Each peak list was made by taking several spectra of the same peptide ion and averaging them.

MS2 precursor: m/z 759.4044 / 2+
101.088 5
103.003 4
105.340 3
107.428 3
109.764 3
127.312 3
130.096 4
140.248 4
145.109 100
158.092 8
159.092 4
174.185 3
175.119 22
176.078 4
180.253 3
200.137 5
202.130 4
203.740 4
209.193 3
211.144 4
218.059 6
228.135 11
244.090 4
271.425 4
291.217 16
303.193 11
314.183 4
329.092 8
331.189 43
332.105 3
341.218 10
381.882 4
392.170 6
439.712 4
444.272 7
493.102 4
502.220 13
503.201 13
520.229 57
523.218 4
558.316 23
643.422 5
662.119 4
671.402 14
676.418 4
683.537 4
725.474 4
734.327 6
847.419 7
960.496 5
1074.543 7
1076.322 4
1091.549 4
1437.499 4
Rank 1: [+144.1021]-WINLLVDQGC[+57.0215]R
Conf.: confident
Modifications: an iTRAQ 4-plex tag on the N-terminus and carbamidomethylation on C10; Backbone bonds with an ion: 8 of 10; From protein: Glycerate dehydrogenase HPR, peroxisomal (HPR, Q9C9W5)
Peaks accounted for: 145.109 [cleaved tag], 158.092 [y1-NH3], 159.092 [imm. W], 175.119 [y1], 200.137 [int. IN-CO], 218.059 [int. GC[+57.0215]], 228.135 [int. IN], 244.090 [int. DQ], 303.193 [a1], 331.189 [b1], 341.218 [int. INL], 392.170 [y3], 444.272 [b2], 502.220 [y4-H2O], 503.201 [y4-NH3], 520.229 [y4], 558.316 [b3], 671.402 [b4], 734.327 [y6], 847.419 [y7], 960.496 [y8], 1074.543 [y9]

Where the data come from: This sample is of Arabidopsis thaliana origin. For these spectra the fragmentation method was HCD.